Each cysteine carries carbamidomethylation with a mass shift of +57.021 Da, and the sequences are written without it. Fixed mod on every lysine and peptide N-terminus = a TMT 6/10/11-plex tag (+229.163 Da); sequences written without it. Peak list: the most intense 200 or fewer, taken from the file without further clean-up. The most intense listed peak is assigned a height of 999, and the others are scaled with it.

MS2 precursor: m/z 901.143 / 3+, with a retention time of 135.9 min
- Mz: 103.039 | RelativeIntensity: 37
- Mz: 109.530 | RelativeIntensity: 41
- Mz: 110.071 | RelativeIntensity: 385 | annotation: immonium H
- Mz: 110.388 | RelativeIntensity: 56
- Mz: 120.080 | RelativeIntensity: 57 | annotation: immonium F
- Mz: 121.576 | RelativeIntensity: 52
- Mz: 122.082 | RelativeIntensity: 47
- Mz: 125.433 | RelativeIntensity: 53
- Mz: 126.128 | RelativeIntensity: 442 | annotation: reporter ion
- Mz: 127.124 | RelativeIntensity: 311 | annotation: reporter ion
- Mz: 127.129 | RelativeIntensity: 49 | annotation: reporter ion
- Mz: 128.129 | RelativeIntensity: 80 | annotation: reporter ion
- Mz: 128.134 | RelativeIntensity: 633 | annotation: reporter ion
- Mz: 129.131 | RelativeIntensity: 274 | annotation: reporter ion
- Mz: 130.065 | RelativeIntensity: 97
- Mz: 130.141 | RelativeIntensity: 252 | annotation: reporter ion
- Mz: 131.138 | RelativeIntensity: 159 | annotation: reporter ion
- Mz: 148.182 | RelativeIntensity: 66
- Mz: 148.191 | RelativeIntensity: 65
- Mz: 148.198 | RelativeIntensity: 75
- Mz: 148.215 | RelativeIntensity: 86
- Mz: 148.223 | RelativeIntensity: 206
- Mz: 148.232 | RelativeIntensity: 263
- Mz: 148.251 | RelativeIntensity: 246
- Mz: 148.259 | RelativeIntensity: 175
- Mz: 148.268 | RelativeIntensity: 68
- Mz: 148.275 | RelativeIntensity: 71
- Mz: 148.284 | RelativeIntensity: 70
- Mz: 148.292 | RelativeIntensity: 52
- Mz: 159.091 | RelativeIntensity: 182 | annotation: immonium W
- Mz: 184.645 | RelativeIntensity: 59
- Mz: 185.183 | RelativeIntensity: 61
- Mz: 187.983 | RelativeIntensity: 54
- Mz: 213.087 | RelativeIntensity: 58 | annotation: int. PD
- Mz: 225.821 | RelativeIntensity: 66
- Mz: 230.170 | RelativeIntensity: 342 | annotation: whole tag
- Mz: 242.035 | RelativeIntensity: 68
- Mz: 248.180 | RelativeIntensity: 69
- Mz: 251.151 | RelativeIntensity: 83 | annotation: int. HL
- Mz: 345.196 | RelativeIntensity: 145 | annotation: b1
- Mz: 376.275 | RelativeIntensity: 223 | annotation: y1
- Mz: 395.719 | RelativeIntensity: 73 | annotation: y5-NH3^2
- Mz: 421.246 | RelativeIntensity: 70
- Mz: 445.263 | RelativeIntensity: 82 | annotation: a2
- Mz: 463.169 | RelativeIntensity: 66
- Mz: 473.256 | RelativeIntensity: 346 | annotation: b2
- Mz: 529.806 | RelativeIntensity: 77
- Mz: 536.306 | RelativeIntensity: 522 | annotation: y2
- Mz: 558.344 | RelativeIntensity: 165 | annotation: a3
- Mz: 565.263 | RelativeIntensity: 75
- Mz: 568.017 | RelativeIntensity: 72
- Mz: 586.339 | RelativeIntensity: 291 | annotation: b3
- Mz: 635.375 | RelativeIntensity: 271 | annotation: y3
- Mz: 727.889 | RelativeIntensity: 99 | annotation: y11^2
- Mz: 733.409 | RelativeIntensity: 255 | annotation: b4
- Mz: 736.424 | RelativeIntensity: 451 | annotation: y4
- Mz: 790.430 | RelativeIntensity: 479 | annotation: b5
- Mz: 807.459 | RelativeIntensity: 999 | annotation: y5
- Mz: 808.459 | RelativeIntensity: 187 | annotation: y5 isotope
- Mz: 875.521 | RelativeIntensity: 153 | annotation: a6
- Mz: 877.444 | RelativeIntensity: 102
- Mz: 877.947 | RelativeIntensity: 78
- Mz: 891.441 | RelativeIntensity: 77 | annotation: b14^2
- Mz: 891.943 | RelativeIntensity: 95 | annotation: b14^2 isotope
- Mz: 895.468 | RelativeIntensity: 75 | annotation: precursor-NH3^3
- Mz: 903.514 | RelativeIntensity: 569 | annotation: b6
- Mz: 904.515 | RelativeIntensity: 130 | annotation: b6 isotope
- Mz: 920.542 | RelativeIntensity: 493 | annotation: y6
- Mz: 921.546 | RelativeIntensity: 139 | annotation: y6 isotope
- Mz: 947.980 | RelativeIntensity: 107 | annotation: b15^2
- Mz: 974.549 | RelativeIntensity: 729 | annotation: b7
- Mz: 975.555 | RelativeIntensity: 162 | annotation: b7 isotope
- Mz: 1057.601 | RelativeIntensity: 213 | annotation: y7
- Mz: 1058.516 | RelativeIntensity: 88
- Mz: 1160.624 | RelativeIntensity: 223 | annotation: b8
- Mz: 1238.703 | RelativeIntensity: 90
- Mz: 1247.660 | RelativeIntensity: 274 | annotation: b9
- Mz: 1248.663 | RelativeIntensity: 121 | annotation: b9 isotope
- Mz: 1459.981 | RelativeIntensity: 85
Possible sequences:
1) DQIFGLAWSPDGQHLATVCK | high, 99%
Modified residues: only the fixed ones; Calculated monoisotopic mass: 2700.4100 Da; Explained intensity: 79%; Bond coverage: 16 of 19; From protein: Coronin (LOC101093982, A0ABI7WHQ9); Residues: 636-655; Observed mass: 2700.407 Da; Residues the ladder does not order: P10-Q13

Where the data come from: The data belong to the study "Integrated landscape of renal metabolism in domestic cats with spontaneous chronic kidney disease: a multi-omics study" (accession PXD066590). The sample was sourced from Felis catus. Experimental condition: material: kidney medulla. The peptides come from proteins digested with trypsin. The mass spectrometer was Orbitrap Fusion Lumos.